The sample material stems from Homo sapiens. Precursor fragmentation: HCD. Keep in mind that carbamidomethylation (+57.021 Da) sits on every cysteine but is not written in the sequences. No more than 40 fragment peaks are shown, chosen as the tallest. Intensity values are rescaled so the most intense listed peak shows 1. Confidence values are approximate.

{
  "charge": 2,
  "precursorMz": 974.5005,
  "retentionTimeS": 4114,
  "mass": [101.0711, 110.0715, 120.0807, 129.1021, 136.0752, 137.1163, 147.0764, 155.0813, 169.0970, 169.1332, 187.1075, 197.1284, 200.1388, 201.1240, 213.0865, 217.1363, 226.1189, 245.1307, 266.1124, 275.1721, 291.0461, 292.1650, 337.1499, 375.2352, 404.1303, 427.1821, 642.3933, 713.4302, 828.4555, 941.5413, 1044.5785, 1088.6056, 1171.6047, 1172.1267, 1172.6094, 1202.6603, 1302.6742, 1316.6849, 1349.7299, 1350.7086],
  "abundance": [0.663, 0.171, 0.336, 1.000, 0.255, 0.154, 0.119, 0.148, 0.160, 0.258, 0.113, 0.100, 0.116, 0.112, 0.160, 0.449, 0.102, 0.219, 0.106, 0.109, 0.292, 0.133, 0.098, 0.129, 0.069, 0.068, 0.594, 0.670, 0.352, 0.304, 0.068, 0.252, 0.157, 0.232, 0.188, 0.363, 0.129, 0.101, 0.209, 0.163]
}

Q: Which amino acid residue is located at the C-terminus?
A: It is threonine (T).

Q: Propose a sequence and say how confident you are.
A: {"IMEGPAFNFLDAPAVRVT": "confident, 99%"}

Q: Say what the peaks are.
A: y7 (713.4302), y6 (642.3933), a2 (217.1363), y11 (1202.6603), y8 (828.4555), imm(F) (120.0807), y9 (941.5413), y10 (1088.6056), b2 (245.1307), y12 (1349.7299), int PA (169.0970), int GP (155.0813), y3 (375.2352), y2-H2O (201.1240), int GPA (226.1189)

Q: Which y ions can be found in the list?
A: y3, y6, y7, y8, y9, y10, y11 and y12.